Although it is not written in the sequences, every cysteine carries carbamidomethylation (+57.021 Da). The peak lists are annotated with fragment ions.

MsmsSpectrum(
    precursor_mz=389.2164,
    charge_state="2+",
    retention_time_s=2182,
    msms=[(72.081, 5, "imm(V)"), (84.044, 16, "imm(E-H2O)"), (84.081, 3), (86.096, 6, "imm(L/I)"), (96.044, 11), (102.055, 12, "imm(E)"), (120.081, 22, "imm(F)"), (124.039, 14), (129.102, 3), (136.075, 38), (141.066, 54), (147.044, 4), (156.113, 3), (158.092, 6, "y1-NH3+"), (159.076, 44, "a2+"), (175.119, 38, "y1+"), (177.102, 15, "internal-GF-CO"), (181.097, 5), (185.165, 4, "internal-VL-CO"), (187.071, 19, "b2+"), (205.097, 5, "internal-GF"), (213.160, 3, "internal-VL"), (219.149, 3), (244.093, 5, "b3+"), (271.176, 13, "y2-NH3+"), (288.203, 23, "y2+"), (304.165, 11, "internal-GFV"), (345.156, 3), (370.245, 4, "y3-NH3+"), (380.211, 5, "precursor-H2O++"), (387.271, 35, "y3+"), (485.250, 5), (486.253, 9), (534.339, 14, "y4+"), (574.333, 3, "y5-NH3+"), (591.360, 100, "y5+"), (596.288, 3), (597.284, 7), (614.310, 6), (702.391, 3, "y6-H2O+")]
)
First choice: GEGFVLR
Confidence: secure, 99%
Molecular formula: C35H56N10O10
Theoretical neutral mass: 776.4181 Da
Precursor mass error: +0.2 ppm
Matched intensity: 71%
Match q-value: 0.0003
Protein: DUF7895 domain-containing protein (KIW84_074641, A0A9D4VS05)
Stretches of unproven order: G1-E2

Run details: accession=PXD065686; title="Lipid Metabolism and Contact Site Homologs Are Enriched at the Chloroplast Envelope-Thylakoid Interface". Sample origin: Lathyrus oleraceus. Sample details: material: chloroplast membrane fraction; extract: sucrose gradient membrane fraction, in-gel tryptic digest. Digestion protease: trypsin. The spectra were recorded on Orbitrap Eclipse.